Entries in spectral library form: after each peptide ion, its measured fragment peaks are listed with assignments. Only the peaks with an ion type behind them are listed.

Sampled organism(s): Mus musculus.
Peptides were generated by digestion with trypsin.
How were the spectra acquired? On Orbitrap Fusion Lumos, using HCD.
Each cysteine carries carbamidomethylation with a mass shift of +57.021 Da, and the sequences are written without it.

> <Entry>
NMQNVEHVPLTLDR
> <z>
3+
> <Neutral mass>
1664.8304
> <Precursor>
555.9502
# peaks
175.119=0.235 "y1"
218.096=0.178 "a2"
237.133=0.082 "HV internal"
243.108=0.064 "QN internal"
246.091=0.064 "b2"
357.711=0.120 "y6++"
366.177=0.074 "VEH internal"
374.153=0.050 "b3"
504.280=0.162 "y4"
617.356=0.109 "y5"
646.845=0.075 "y11++"
701.882=0.125 "y12-H2O++"
702.375=0.221 "y12-NH3++"
710.894=0.074 "y12++"
714.416=1.000 "y6"
813.485=0.160 "y7"
950.538=0.158 "y8"
1079.587=0.140 "y9"
//
How sure: 0.99